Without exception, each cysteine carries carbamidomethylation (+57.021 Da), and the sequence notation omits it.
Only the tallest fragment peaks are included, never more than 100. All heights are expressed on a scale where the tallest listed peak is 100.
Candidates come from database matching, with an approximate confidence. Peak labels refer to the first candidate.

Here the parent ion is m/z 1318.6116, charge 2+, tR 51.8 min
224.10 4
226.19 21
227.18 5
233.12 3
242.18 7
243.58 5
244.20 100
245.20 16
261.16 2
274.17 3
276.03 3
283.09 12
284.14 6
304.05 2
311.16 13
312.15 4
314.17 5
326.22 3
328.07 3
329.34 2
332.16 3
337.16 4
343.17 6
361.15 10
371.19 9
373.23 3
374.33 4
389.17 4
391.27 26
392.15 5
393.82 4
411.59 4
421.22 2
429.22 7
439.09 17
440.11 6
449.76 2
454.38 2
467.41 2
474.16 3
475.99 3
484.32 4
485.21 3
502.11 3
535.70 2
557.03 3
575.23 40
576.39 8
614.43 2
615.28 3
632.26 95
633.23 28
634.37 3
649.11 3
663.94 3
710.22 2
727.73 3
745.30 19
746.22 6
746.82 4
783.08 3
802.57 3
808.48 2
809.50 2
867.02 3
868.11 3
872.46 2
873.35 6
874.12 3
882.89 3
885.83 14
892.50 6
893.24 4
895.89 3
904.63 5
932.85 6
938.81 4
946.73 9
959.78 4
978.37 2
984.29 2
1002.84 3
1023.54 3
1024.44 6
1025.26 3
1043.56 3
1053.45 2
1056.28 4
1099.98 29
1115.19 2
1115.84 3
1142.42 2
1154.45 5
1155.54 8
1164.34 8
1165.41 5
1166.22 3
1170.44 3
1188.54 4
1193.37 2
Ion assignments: 244.20 y2 +PK; 391.27 y3 +F; 575.23 y5 +PS; 632.26 y6 +G; 745.30 y7 +I; 892.50 y8 +F; 885.83 y15(2+); 1099.98 y19(2+); 311.16 b2 +YF; 439.09 b3 +Q; 1170.44 b9; 946.73 b15(2+); 226.19 y2-H2O; 615.28 y6-NH3; 421.22 b3-H2O; 283.09 a2; 1142.42 a9; 392.15 y3 isotope; 440.11 b3 isotope; 576.39 y5 isotope; 633.23 y6 isotope; 746.22 y7 isotope
Assignment: YFQPESDRFGDECLFIGPSFPK
Match confidence: very strong, 99%
Mods: only the fixed ones
Precursor error: +1.3 ppm
Explained intensity: 61%
Bond coverage: 10 of 21
Species: Bacillus subtilis
Precursor neutral mass: 2635.209 Da

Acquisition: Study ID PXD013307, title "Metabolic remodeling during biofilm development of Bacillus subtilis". The sample analysed here came from Bacillus subtilis subsp. subtilis NCIB 3610 = ATCC 6051 = DSM 10. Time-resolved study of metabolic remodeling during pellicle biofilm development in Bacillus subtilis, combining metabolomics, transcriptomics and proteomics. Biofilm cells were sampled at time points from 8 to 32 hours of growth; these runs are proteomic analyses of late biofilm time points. Conditions of this sample: strain: NCIB 3610; material: pellicle biofilm cells; time: 28 h. The protease used was trypsin. Fragmentation technique: HCD. Fragment masses are of low resolution, good to about 0.5 m/z.